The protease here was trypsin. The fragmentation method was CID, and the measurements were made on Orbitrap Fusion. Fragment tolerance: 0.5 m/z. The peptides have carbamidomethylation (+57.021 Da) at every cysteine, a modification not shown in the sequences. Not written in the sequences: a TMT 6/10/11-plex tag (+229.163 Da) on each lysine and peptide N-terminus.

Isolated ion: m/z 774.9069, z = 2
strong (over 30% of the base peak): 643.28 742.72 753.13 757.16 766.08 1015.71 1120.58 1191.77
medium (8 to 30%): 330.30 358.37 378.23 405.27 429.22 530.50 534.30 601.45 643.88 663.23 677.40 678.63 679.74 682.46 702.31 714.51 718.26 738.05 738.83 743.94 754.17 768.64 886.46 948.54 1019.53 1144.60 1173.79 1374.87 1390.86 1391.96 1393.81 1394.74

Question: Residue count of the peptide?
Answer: 12 amino acid residues.

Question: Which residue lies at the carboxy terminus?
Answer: R, arginine.

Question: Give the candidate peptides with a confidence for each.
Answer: QATATAIEETER (secure, 99%)

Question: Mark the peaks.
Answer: a1 at 330.30, b1 at 358.37, y3 at 405.27, b2 at 429.22, b3 at 530.50, y4 at 534.30, b4 at 601.45, y5 at 663.23, b5 at 702.31, p-18^2 at 766.08, b7 at 886.46, y8 at 948.54, b8 at 1015.71, y9 at 1019.53, y10 at 1120.58, b9 at 1144.60, y11 at 1191.77, b11 at 1374.87

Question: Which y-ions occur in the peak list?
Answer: y3, y4, y5, y8, y9, y10 and y11.